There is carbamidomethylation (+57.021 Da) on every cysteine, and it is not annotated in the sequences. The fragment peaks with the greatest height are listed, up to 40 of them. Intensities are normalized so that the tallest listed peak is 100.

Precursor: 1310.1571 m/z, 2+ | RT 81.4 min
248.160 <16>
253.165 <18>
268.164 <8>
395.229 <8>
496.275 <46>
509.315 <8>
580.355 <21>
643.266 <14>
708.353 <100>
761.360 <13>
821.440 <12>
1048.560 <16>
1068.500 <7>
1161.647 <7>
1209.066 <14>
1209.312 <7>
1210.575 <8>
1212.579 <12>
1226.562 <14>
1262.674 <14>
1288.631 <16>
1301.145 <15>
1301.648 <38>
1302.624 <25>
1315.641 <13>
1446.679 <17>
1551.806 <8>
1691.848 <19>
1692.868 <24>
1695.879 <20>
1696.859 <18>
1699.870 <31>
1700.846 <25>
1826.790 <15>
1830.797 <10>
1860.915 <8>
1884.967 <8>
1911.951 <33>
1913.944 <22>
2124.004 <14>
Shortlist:
  LRPAAAPLEELTMGTSCLPDTFTK (0.90)
Theoretical neutral mass: 2618.3084 Da; Error: -3.3 ppm; Explained intensity: 49%; Bond coverage: 11 of 23; Protein match: General transcription factor 3C polypeptide 1 (GTF3C1, Q12789); Protein positions: 1688-1711; Protein's organism: Homo sapiens
Peaks accounted for:
mz,ion
708.35,y6
496.28,y4
1301.65,parent-NH3++
1911.95,b18
580.36,b6
253.17,b2-NH3
1048.56,b10
248.16,y2
1301.15,parent-H2O++
1226.56,y11
821.44,y7
395.23,y3
1551.81,b15
509.32,b5
1068.50,y9
1161.65,b11

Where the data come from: The sample was sourced from Homo sapiens. Protein digestion was performed with trypsin. Frag. method: HCD.